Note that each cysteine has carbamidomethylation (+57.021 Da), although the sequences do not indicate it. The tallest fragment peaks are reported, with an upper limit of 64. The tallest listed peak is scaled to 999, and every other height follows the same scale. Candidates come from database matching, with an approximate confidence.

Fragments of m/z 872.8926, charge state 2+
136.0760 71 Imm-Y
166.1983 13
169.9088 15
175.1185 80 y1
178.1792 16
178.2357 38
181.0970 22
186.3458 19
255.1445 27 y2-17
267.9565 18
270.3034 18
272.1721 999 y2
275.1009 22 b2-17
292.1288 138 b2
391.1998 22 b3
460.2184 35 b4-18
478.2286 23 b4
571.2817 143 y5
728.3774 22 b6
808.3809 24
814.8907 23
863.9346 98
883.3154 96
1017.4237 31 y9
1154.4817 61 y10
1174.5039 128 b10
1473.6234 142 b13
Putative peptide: YQVSIHESDDPSDPR
ID confidence: confident
Modifications: none | Mass error: +0.4 ppm | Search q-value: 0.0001 | Neutral mass: 1743.771 Da | Order not shown by the fragments: Y1-Q2, E7-D10, P11-D13

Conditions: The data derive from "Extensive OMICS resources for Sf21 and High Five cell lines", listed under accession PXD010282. Species listed for the study: Spodoptera frugiperda and Trichoplusia ni. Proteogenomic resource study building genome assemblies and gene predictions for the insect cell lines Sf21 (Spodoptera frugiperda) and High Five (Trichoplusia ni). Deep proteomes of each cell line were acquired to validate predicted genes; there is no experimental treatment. The sample: strain: High Five; material: cells; extract: tryptic peptides, high pH reversed-phase prefractionated; method: MaxQuant Andromeda peak list, HCD FTMS. Proteolytic enzyme: trypsin. Fragment m/z values are singly charged equivalents where a charge could be assigned, and as recorded otherwise.